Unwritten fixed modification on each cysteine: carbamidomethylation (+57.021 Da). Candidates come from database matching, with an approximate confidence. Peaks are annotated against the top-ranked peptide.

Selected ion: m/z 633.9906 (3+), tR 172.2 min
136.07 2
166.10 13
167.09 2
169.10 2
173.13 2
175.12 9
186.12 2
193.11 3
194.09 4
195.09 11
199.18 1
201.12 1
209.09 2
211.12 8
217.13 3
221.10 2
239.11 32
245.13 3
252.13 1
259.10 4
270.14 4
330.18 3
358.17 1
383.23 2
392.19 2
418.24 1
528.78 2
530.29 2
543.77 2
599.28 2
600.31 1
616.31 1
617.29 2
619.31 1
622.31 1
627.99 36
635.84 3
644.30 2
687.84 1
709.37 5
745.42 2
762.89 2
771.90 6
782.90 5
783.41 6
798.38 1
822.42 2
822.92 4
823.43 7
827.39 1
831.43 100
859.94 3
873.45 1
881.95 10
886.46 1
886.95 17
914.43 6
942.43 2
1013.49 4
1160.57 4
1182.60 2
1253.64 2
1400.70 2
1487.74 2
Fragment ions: 136.07 Y immonium | 175.12 y1 | 211.12 a2 | 217.13 internal PF-CO | 221.10 b2-H2O | 239.11 b2 | 245.13 internal PF | 392.19 internal PFF | 627.99 precursor-H2O^3 | 635.84 y10^2 | 709.37 y11^2 | 782.90 y12^2 | 783.41 y12^2 iso1 | 822.92 y13-NH3^2 | 831.43 y13^2 | 881.95 y14^2 | 1182.60 y9-NH3 | 1253.64 y10-NH3 | 1400.70 y11-NH3
Proposed peptides:
* HTPFFAGYRPQFYIR: almost certain
Modified residues: none | Calculated monoisotopic mass: 1898.9580 Da | Error: -4.2 ppm | Explained intensity: 63% | Observed mass: 1898.950 Da | Residues the ladder does not order: A6-I14

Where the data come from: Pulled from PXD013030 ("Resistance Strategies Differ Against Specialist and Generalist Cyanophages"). Recorded for this sample: organism: Synechococcus; treatment: cyanophage infection. Digestion protease: trypsin. Recorded with HCD fragmentation (instrument: Q Exactive).